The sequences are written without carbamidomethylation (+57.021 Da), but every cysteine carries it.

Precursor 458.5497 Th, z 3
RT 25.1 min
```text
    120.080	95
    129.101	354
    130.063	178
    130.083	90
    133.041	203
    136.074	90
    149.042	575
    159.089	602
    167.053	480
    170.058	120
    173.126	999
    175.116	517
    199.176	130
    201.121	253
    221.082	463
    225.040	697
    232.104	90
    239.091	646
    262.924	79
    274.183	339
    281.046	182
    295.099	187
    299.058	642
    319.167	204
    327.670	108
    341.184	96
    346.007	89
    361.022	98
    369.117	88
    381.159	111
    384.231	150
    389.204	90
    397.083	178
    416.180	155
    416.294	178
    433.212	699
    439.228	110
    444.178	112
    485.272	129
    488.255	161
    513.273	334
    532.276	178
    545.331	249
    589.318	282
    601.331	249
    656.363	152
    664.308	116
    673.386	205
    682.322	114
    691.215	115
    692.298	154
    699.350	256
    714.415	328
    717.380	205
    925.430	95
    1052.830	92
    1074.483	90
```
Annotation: y1+ at 175.116, y3+ at 319.167, y4+ at 433.212, y5+ at 532.276, y6+ at 692.298, b3+ at 381.159, b6+ at 682.322, y4-NH3+ at 416.180, b6-H2O+ at 664.308, Imm-C(cam) at 133.041, Imm-W at 159.089
Peptide: WGHTLSCVNGSR
Est. probability: 0.99
Could also be: none close
Modifications: only the fixed ones
Explained intensity: 22%
Bonds covered: 6 of 11
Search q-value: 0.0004
Precursor neutral mass: 1372.627 Da

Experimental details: Sampled organism(s): Arabidopsis thaliana. Enzymatic digestion was performed using trypsin. Data were collected with HCD fragmentation on Orbitrap Exploris 480.